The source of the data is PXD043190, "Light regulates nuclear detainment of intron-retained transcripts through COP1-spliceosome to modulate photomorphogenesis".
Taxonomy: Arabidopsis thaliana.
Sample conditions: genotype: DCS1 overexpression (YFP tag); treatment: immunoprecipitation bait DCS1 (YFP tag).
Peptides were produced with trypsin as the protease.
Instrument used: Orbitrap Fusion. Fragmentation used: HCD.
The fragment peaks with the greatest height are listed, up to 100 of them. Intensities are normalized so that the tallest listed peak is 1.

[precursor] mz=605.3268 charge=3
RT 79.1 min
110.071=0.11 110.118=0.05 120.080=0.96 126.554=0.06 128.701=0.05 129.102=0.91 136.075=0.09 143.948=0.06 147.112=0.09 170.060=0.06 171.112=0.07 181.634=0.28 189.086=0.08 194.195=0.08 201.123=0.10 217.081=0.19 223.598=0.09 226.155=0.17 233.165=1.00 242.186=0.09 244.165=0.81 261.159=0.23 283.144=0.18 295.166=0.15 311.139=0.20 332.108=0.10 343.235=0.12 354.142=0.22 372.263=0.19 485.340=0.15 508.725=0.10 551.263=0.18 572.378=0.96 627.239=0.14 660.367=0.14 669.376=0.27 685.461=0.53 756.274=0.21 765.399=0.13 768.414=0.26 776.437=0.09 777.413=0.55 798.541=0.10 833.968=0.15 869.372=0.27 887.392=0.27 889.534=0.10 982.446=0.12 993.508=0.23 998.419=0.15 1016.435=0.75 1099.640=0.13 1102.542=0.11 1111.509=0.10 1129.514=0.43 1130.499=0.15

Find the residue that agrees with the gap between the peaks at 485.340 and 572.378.
Observed 87.038, residue mass 87.032, matched to serine (S).

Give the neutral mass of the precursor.
The value is 1812.959 Da, the product of (m/z − 1.00728) and 3.

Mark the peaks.
y1 = 147.112 | y2 = 244.165 | y3 = 372.263 | y4 = 485.340 | y5 = 572.378 | y6 = 685.461 | y6++ = 343.235 | y7 = 798.541 | y10 = 1099.640 | y12++ = 669.376 | y14++ = 777.413 | y15++ = 833.968 | b2 = 261.159 | b8 = 887.392 | b9 = 1016.435 | b9++ = 508.725 | b10 = 1129.514 | y1-H2O = 129.102 | y2-H2O = 226.155 | y12-H2O++ = 660.367 | y14-H2O++ = 768.414 | b8-H2O = 869.372 | b9-H2O = 998.419 | b10-H2O = 1111.509 | a2 = 233.165 | int. TD-CO = 189.086 | int. LS = 201.123 | int. TD = 217.081 | int. LK = 242.186 | int. TDH = 354.142 | Imm-H = 110.071 | Imm-F = 120.080

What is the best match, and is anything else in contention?
FITDHTGDELLSLKPK
Confidence: 0.99
Alternatives: none

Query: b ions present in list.
b2, b8, b9 and b10.

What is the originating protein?
Probable NADH dehydrogenase [ubiquinone] 1 alpha subcomplex subunit 12 (At3g03100, Q9M9M9), residues 99 to 114.

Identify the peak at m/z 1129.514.
It is b10 at m/z 1129.514: the first 10 residues (FITDHTGDEL), charge 1+.